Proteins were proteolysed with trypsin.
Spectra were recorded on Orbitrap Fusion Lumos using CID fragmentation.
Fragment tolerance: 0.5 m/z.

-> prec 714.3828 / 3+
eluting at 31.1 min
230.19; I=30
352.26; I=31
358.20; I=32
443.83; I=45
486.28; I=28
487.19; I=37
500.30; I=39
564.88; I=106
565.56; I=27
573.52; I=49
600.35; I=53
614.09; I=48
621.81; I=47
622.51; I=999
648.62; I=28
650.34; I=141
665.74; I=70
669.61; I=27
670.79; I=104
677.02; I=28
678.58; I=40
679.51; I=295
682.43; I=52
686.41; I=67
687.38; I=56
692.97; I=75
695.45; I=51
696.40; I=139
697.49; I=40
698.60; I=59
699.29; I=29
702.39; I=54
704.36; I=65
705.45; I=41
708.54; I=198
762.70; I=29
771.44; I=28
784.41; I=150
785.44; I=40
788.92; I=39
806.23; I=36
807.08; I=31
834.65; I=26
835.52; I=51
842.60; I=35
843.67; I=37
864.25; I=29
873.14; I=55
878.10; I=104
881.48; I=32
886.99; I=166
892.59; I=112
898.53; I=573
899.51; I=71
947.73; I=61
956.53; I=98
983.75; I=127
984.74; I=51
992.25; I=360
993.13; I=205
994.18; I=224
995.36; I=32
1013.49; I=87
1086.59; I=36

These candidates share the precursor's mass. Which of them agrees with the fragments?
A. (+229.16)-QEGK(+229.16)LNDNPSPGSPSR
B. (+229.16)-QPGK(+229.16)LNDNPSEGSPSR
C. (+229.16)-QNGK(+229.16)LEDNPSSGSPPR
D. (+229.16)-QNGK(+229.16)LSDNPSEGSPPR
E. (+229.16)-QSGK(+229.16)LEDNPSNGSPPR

Answer: C
Matches among the b and y ions: 13 for A, 4 for B, 18 for C, 10 for D and 7 for E.

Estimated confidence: 0.99
Peak assignments:
600.35,y6
784.41,y8
898.53,y9
1013.49,y10
835.52,y14++
892.59,y15++
358.20,b1
564.88,b6++
622.51,b7++
679.51,b8++
771.44,b10++
843.67,b12++
886.99,b13++
352.26,y3-NH3
878.10,b13-H2O++
670.79,b8-H2O++ or b8-NH3++
708.54,precursor-H2O+++
785.44,y8 13C
899.51,y9 13C